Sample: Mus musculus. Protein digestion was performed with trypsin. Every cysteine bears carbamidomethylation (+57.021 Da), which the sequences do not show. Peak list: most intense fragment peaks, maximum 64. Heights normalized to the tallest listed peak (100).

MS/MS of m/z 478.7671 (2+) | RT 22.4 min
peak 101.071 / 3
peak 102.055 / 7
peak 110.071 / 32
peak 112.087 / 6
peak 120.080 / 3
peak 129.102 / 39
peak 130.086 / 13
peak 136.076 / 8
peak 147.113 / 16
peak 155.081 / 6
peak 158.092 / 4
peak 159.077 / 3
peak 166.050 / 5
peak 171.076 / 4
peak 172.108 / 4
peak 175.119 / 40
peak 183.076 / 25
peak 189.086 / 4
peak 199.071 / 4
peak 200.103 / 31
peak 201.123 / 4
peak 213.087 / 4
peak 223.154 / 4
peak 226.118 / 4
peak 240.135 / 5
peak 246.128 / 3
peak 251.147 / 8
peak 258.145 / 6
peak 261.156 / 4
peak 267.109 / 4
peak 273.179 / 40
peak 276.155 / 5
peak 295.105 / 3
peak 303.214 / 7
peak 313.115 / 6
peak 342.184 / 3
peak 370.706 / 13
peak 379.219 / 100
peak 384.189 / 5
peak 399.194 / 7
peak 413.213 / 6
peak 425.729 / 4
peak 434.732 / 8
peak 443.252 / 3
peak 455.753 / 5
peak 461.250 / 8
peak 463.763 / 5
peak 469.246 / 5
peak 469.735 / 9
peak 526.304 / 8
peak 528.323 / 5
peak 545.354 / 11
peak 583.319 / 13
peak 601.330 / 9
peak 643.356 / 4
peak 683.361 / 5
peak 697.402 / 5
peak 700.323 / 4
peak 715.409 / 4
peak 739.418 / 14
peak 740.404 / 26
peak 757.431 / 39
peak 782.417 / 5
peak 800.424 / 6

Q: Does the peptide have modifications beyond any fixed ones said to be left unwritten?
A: Negative.

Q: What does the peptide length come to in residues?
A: 8 residues.

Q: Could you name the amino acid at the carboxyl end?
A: Residue: arginine (R).

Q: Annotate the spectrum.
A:
  101.071 immonium Q
  112.087 immonium R-NH3
  158.092 y1-NH3+
  172.108 a2+
  175.119 y1+
  183.076 b2-NH3+
  200.103 b2+
  213.087 internal-PD
  226.118 internal-QP
  273.179 y4++
  370.706 y6-NH3++
  379.219 y6++
  434.732 y7-NH3++
  443.252 y7++
  528.323 y4-NH3+
  545.354 y4+
  583.319 internal-PDTLR
  643.356 y5-NH3+
  739.418 y6-H2O+
  740.404 y6-NH3+
  757.431 y6+
  782.417 b7+

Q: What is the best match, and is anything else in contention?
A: AQPDTLRR (confidence 0.98)